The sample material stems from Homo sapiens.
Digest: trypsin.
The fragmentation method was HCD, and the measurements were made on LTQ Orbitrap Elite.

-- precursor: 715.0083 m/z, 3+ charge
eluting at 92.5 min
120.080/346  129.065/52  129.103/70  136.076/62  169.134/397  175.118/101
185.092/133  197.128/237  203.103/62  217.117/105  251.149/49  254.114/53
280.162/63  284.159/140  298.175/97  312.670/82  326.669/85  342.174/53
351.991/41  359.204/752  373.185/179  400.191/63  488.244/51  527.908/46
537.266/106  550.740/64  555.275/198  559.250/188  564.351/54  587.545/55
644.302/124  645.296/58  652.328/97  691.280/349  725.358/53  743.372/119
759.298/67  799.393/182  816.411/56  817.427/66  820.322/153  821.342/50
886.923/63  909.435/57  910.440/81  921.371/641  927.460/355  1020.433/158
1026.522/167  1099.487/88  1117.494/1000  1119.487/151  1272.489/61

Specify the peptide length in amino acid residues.
20 residues.

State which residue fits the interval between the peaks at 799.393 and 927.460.
Delta = 128.067; match: glutamine (Q) (residue mass 128.059).

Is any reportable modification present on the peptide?
Yes. Reportable: carbamidomethylation on C16.

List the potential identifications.
SPVPSSPFQVPVTEGC[Carbamidomethyl]DPSR
ID confidence: 0.99

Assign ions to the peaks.
y10 1117.49, y3 359.20, y8 921.37, int PV-CO 169.13, b9 927.46, y6 691.28, F immonium 120.08, int PV 197.13, b6 555.28, y10^2 559.25, b8 799.39, int PFQ 373.19, b10 1026.52, y9 1020.43, y7 820.32, b3 284.16, b2 185.09, int PSSPFQ 644.30, b6-H2O 537.27, y1 175.12, int PVT 298.18, b7 652.33, y10-H2O 1099.49, y10-NH3^2 550.74, int PVT-H2O 280.16, b9-H2O 909.44, y3-NH3 342.17

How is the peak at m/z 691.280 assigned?
m/z 691.280: y6, the last 6 residues (GCDPSR), charge 1+.

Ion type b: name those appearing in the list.
b2, b3, b6, b7, b8, b9 and b10.